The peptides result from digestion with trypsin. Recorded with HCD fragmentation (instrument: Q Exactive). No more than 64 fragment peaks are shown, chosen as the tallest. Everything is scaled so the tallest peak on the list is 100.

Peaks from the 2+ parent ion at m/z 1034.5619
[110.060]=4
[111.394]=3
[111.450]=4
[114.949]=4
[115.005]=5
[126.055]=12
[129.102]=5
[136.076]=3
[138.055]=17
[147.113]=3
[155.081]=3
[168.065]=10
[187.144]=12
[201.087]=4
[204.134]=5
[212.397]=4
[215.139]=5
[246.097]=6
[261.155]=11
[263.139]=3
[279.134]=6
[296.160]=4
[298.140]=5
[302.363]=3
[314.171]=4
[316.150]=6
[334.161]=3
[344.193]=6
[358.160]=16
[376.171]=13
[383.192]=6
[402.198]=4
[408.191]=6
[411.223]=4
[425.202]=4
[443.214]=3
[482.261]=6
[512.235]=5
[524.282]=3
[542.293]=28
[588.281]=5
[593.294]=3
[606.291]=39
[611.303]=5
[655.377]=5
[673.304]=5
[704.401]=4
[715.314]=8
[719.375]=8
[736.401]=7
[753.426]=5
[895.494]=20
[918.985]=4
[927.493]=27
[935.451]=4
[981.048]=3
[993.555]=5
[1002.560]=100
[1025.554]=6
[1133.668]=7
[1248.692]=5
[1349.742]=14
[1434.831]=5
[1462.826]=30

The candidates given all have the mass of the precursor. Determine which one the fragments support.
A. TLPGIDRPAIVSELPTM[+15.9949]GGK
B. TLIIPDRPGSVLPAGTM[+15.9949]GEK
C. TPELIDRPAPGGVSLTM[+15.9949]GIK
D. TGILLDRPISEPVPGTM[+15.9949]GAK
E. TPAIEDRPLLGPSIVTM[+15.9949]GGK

Option A. Matching b and y ions: 14 for A, 3 for B, 2 for C, 1 for D and 5 for E.

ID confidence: very strong, 99%
Explained peaks: p-CH4SO++ at 1002.560, y6+ at 606.291, b14+ at 1462.826, y6-CH4SO+ at 542.293, y18++ at 927.493, y18-CH4SO++ at 895.494, b13+ at 1349.742, a2+ at 187.144, y3+ at 261.155, y7+ at 719.375, y14++ at 736.401, b11+ at 1133.668, y4+ at 408.191, int(PGID) at 383.192, y4-CH4SO+ at 344.193, int(VSE) at 316.150, p-H2O++ at 1025.554, b7+ at 753.426, y6-H2O+ at 588.281, b2+ at 215.139, y1-H2O+ at 129.102, y7-CH4SO+ at 655.377, a14+ at 1434.831, int(VSE-H2O) at 298.140, y2+ at 204.134, y18-NH3++ at 918.985, y9+ at 935.451, y14-CH4SO++ at 704.401, y1+ at 147.113